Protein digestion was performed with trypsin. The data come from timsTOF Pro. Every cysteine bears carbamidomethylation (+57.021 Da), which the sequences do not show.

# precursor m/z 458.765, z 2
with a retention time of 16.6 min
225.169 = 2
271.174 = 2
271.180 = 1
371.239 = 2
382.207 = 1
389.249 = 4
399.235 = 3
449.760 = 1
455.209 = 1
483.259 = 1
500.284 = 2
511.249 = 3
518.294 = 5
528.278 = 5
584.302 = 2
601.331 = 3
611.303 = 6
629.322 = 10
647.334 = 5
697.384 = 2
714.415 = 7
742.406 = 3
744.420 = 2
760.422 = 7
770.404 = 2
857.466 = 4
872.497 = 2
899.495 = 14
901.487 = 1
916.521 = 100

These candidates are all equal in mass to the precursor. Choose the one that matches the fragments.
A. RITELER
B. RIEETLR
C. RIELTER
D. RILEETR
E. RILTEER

Which one? B, RIEETLR. The counts of b and y ions that match are 5 for A, 8 for B, 5 for C, 3 for D and 3 for E.

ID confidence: almost certain
Fragment ions: y2-NH3 at 271.174, a3 at 371.239, b3-NH3 at 382.207, y3 at 389.249, b3 at 399.235, precursor-H2O++ at 449.760, y4-H2O at 500.284, b4-NH3 at 511.249, y4 at 518.294, b4 at 528.278, a5 at 601.331, b5-H2O at 611.303, b5 at 629.322, y5 at 647.334, a6 at 714.415, b6 at 742.406, y6 at 760.422, precursor at 916.521